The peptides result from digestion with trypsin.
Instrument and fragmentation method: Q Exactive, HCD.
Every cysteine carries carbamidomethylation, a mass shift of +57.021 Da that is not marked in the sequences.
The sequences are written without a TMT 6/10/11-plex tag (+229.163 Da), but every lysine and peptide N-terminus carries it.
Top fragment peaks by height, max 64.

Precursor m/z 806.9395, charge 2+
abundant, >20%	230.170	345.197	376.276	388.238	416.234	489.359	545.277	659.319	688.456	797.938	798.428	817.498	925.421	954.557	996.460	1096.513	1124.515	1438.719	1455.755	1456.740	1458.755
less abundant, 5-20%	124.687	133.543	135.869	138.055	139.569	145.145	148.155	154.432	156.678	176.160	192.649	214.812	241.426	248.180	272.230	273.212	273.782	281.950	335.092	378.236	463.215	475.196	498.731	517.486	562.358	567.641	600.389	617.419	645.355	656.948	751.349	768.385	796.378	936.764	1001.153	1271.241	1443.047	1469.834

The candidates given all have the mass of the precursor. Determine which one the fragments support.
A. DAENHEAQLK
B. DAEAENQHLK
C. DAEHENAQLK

(A)
Matched b and y ions stand at 16 for A, 6 for B and 12 for C.

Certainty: near certain, 99%
Peaks accounted for: 230.170 [tag ion] | 345.197 [b1] | 376.276 [y1] | 388.238 [a2] | 416.234 [b2] | 463.215 [b6(2+)] | 489.359 [y2] | 498.731 [b7(2+)] | 545.277 [b3] | 600.389 [y3-NH3] | 617.419 [y3] | 659.319 [b4] | 688.456 [y4] | 768.385 [a5] | 796.378 [b5] | 797.938 [p-H2O(2+)] | 798.428 [p-NH3(2+)] | 817.498 [y5] | 925.421 [b6] | 954.557 [y6] | 996.460 [b7] | 1124.515 [b8]